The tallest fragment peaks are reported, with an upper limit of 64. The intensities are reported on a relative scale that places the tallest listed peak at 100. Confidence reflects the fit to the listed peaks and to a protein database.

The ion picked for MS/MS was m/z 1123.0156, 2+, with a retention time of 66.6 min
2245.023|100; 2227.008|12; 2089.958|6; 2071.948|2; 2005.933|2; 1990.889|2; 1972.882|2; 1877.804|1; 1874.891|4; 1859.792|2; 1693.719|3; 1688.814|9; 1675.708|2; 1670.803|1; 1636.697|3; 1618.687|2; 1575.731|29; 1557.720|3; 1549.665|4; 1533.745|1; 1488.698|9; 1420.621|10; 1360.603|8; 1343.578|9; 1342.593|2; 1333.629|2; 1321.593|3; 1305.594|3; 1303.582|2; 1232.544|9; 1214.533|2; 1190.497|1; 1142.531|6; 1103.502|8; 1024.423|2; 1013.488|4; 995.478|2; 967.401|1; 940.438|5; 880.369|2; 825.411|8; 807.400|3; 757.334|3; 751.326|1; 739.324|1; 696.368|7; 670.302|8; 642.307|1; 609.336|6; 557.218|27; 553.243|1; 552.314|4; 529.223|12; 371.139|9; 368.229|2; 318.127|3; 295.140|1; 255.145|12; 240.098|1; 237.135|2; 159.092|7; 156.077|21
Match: (-17.03)-QQMWISKQEYDESGPSIVH (0.99)
Calculated monoisotopic mass: 2244.0157 Da | Precursor mass error: +0.4 ppm | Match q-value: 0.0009 | Neutral mass: 2244.017 Da | Residues the ladder does not order: Q1-Q2, P15-S16
Fragment ions: 2245.023 prec, 1575.731 y14, 557.218 b4, 156.077 y1, 529.223 a4, 255.145 y2, 1420.621 b11, 1688.814 y15, 1232.544 y11, 371.139 b3, 1343.578 y12-NH3, 1488.698 y13, 670.302 b5, 1103.502 y10, 1360.603 y12, 825.411 y8, 159.092 Imm-W, 696.368 y7, 2089.958 b18, 609.336 y6, 1142.531 b9, 940.438 y9, 1013.488 b8, 552.314 y5, 1549.665 b12, 1874.891 y16, 757.334 b6, 318.127 MW internal, 1305.594 b10, 1636.697 b13, 1557.720 y14-H2O, 1693.719 b14, 807.400 y8-H2O, 1214.533 y11-H2O, 995.478 b8-H2O, 1859.792 b16-H2O, 1990.889 b17, 2071.948 b18-H2O, 1972.882 b17-H2O, 1342.593 y12-H2O, 2005.933 y17, 237.135 y2-H2O, 1675.708 b14-H2O, 368.229 y3, 1618.687 b13-H2O, 642.307 a5, 240.098 b2, 1877.804 b16, 1670.803 y15-H2O, 739.324 b6-H2O

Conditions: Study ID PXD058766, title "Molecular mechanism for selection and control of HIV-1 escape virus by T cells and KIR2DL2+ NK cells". The study covers Homo sapiens and Human immunodeficiency virus 1. Sample conditions: strain: CD4.221-C*12:02; material: B lymphoblastoid cells; treatment: HIV-1 NL4-3 PolV472A infection; genotype: virus Pol V472A mutant; time: 3 days post infection; extract: HLA class I peptides (W6/32 immunoprecipitation); fraction: even fraction pool. Was there a digestion step? No, the peptides were measured without protease treatment. Tandem mass spectra were obtained on Q Exactive HF.